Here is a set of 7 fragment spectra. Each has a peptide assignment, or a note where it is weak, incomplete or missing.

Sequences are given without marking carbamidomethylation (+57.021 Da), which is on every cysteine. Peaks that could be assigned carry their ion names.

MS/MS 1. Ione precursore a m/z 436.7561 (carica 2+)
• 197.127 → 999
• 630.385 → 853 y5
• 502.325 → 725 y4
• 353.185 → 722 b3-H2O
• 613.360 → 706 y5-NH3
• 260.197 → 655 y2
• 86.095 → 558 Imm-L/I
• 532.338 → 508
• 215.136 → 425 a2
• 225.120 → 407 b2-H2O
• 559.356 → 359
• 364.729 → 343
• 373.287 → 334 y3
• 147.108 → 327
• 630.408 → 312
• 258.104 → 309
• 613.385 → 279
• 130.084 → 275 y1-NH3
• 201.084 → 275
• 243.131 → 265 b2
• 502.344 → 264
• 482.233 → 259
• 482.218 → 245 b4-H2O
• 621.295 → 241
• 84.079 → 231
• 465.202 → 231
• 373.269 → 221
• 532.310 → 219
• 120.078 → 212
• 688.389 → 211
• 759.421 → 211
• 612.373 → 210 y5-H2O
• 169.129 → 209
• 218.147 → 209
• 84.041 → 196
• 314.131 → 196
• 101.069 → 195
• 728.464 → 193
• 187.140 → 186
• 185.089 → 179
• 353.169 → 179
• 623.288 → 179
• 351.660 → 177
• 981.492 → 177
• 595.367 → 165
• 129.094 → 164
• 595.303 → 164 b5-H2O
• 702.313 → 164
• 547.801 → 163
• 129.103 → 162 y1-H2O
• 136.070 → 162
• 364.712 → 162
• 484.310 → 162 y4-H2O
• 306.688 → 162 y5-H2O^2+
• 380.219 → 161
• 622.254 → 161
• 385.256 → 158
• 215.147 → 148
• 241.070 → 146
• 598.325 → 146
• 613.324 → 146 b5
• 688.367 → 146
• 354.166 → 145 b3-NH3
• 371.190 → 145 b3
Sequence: ELQELLK
Chance of being right: 0.60

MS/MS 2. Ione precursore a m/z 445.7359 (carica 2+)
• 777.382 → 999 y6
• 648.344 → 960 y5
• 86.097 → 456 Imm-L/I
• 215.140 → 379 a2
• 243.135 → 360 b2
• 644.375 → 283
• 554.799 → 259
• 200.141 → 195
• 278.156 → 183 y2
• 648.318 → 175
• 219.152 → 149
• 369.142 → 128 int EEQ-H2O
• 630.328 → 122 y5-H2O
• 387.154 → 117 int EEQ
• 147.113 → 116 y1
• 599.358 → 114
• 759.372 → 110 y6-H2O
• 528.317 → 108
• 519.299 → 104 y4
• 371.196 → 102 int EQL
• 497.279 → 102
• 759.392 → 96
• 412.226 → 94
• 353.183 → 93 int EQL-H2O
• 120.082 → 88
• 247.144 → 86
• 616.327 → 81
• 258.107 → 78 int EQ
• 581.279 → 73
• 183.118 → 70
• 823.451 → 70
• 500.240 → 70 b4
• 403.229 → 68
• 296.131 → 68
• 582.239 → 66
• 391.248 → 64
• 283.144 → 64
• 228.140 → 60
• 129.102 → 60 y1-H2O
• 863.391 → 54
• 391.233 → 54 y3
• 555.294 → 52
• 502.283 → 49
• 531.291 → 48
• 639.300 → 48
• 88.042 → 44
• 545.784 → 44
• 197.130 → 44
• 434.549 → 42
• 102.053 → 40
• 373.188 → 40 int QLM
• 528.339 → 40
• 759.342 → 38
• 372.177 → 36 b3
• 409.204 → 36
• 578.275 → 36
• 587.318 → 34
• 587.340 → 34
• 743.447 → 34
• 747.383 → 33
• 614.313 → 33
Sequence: LEEQLMK
Chance of being right: 0.99

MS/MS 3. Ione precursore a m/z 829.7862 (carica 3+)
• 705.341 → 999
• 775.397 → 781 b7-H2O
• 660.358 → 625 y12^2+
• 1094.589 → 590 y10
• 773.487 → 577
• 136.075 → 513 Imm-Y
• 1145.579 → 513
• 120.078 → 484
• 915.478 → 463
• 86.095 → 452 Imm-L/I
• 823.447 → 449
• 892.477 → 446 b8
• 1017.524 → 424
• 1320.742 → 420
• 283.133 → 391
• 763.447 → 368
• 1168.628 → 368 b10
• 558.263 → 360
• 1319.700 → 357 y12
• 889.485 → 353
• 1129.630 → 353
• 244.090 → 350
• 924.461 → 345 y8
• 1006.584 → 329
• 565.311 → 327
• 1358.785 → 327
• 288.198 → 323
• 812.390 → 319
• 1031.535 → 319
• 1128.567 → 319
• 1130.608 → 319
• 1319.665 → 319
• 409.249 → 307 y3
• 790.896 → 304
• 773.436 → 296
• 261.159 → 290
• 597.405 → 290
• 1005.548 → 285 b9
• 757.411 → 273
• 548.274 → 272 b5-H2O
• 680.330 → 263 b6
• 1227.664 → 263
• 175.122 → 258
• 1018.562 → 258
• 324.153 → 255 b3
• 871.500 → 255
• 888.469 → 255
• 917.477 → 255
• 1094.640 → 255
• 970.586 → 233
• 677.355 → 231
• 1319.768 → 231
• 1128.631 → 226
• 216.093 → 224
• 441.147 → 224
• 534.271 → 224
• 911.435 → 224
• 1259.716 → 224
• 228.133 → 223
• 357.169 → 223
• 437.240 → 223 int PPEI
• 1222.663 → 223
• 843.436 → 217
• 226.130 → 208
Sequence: EPPEINLVLYPQGLTGEEVYVK
Chance of being right: 0.90

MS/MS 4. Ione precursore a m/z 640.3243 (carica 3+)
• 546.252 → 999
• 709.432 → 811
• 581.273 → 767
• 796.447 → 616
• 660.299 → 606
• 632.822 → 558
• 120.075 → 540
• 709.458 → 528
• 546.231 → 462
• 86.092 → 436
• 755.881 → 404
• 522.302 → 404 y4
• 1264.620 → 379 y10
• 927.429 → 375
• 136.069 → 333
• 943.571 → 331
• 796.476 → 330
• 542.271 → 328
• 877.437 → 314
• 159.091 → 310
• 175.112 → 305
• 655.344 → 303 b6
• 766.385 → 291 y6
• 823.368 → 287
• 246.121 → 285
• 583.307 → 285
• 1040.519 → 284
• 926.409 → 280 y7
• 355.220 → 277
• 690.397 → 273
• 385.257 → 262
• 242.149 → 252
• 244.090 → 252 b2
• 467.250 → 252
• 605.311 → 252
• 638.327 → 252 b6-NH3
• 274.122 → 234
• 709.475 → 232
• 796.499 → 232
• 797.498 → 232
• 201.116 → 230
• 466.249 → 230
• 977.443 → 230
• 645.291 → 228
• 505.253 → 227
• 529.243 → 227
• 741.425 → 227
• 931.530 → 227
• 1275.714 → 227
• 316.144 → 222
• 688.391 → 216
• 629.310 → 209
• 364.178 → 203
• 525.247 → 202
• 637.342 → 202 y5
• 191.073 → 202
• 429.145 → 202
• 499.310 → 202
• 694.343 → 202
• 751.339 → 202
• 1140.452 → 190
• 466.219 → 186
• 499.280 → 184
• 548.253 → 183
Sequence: DQQGIIPQLCEDLFSR
Chance of being right: 0.90

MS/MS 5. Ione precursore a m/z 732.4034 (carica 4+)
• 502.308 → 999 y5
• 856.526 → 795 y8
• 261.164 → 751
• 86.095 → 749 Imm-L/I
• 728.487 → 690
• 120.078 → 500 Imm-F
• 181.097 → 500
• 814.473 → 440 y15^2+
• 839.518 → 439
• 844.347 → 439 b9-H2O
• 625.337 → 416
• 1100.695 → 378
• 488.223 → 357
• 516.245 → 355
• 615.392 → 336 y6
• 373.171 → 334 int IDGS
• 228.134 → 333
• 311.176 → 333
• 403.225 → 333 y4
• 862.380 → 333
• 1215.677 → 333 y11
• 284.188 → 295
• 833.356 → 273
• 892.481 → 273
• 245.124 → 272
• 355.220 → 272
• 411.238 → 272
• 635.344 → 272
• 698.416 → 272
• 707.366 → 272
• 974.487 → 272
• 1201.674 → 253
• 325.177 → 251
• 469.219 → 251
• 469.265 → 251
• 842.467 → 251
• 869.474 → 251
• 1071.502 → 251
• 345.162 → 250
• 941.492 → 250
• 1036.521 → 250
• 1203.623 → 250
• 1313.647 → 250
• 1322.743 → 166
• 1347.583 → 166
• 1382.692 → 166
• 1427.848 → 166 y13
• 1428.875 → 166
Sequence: AMEGTIDGSLINPTVIVDPFQILVAANK
Chance of being right: 0.90

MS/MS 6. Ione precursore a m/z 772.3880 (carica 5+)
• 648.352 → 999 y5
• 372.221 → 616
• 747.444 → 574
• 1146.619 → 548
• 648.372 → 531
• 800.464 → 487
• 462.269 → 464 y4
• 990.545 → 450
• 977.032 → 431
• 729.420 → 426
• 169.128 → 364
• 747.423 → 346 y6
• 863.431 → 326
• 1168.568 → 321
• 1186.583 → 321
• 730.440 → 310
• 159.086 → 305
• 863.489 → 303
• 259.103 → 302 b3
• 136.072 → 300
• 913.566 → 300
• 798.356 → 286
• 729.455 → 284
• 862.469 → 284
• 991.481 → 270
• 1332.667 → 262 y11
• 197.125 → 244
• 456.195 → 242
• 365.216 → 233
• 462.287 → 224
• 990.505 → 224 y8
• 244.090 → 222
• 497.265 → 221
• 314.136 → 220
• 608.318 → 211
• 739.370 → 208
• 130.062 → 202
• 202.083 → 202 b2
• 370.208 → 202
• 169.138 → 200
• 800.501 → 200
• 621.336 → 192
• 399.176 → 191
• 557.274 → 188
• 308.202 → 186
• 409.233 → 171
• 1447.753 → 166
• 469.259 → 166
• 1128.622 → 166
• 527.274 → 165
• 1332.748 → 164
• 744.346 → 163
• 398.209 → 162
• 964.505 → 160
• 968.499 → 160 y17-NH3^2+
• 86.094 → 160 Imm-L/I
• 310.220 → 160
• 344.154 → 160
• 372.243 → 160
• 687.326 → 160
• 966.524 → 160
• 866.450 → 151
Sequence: SNGLGPVMSGNTAYPVISCPPLTPDWGVQDVWSSLR
Chance of being right: 0.60

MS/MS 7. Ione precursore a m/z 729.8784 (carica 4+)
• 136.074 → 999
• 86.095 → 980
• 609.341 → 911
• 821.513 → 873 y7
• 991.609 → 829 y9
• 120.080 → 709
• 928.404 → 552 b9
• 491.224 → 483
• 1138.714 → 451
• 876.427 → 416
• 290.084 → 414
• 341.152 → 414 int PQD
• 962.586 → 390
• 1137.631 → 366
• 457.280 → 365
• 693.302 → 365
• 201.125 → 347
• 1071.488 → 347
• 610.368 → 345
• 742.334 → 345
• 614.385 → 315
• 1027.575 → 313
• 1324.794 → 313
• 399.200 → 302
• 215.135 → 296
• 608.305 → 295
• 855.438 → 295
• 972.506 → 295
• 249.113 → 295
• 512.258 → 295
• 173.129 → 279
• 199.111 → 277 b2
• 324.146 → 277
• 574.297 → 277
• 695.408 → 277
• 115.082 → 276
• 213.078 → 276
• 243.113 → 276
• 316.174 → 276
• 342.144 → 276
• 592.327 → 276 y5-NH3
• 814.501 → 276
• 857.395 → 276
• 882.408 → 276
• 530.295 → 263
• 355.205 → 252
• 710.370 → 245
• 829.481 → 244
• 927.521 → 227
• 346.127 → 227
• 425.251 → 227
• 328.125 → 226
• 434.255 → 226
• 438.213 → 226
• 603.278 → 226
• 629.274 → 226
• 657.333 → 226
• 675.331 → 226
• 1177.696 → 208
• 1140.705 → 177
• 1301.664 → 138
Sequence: TPEPESSEAPQDPLNWFGILVPHSLR
Chance of being right: 0.60

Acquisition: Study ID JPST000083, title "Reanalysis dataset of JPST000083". Sample: Homo sapiens. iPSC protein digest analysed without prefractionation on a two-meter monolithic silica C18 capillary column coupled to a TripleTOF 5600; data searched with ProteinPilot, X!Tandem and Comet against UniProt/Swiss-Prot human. The digestion used trypsin. Instrument for these spectra: TripleTOF 5600.